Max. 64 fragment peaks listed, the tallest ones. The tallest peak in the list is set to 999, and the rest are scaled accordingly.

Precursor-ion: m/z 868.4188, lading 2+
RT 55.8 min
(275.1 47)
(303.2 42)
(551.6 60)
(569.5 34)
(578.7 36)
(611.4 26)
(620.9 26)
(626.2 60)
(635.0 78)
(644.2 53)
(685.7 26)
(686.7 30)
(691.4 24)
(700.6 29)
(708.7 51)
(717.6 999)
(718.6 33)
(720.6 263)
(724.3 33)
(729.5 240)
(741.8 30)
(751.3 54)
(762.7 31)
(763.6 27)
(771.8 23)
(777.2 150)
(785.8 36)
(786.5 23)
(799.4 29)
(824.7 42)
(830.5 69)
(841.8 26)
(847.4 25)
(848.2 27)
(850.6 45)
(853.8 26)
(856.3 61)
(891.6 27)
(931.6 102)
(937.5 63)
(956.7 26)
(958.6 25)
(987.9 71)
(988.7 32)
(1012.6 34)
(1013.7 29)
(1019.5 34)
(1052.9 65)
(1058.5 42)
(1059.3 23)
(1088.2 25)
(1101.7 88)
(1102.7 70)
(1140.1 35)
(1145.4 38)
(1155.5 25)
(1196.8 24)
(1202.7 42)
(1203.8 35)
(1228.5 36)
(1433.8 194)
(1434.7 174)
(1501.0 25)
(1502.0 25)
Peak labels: nothing assigned
Assignment: unknown

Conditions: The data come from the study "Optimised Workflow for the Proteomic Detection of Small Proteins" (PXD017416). The material is from Bacillus subtilis subsp. subtilis str. 168. The sample: strain: 168 trp+; material: cells (intracellular proteins); extract: Lys-C digest; method: LTQ Orbitrap Elite, CID. The fragments were produced by CID. Fragments were measured at unit resolution, so match them within 0.5 m/z.